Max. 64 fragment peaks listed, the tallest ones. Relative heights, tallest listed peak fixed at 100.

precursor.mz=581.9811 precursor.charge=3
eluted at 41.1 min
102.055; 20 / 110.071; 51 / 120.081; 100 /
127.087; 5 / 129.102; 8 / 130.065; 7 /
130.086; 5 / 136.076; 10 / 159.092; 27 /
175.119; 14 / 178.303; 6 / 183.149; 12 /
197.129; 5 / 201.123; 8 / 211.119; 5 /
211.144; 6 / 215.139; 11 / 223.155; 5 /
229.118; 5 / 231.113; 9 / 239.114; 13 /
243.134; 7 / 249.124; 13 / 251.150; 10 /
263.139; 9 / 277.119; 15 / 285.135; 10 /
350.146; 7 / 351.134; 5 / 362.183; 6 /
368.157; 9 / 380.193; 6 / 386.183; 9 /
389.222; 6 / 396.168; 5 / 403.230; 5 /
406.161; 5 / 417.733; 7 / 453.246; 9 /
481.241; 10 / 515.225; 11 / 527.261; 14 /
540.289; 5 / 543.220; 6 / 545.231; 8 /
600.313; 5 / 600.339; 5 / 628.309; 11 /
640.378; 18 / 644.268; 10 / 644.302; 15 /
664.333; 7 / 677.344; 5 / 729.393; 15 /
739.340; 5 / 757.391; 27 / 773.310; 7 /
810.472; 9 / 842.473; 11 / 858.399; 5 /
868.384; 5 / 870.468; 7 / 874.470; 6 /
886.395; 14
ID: SGRDEVLIPILEQM[+15.9949]K (favoured, 75%)
Precursor neutral mass: 1742.921 Da
Annotation: 102.055 E immonium | 129.102 y1-18 | 130.086 y1-17 | 277.119 y2-17 | 545.231 b5 | 600.339 y5-64 | 644.302 b6 | 664.333 y5 | 729.393 a7 | 757.391 b7 | 810.472 y7-64 | 842.473 a8 | 870.468 b8 | 874.470 y7

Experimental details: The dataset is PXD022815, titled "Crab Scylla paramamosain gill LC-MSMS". Organism of origin: Scylla paramamosain. Label-free proteomics of mud crab gills to study responses to low (5 ppt) and high (33 ppt) salinity compared with 25 ppt control, after 6 hours and 10 days of exposure. Three individuals per group were sampled. Peptides were generated by digestion with trypsin. Instrument = Orbitrap Fusion Lumos; fragmentation = HCD.